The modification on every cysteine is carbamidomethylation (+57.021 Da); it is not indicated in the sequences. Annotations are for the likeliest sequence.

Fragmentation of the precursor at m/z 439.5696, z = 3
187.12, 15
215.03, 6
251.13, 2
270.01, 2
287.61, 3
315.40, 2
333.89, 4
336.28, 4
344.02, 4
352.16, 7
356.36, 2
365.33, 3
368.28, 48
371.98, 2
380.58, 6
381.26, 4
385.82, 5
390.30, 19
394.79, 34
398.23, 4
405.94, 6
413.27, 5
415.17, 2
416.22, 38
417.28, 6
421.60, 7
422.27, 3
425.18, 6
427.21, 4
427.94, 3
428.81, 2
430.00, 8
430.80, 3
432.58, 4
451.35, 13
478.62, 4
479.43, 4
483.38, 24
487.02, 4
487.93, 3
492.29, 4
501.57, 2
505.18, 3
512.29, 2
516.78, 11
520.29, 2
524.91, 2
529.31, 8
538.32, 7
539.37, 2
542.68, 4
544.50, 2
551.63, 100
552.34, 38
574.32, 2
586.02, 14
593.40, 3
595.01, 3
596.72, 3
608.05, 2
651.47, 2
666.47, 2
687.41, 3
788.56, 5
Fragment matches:
m/z 416.22: y4
m/z 529.31: y5
m/z 390.30: y7^2
m/z 483.38: y9^2
m/z 551.63: y10^2
m/z 368.28: y10^3
m/z 352.16: b3
m/z 538.32: b5
m/z 394.79: b7^2
m/z 451.35: b8^2
m/z 586.02: b11^2
m/z 398.23: y4-H2O
m/z 512.29: y5-NH3
m/z 187.12: a2
m/z 417.28: y4 13C
m/z 539.37: b5 13C
Ranked matches:
  TLHGEIHIPGDK: 0.99
Mods: none
Monoisotopic mass: 1315.6884 Da
Error: -1.1 ppm
Share of listed intensity explained: 62%
Bonds covered: 6 of 11
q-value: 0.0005
Protein match: 3-phosphoshikimate 1-carboxyvinyltransferase (aroA, P20691)
Residues: 8-19
Species: Bacillus subtilis
Neutral mass: 1315.687 Da
Residues whose order the peaks leave open: T1-L2, G4-E5, I6-H7, P9-D11

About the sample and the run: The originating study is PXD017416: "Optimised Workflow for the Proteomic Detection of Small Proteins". This one is from Bacillus subtilis subsp. subtilis str. 168. Recorded for this sample: strain: 168 trp+; material: cells (intracellular proteins); extract: Lys-C digest; method: LTQ Orbitrap Elite, CID. Fragmentation was carried out by CID. Low-resolution MS/MS; allow 0.5 m/z on fragment masses.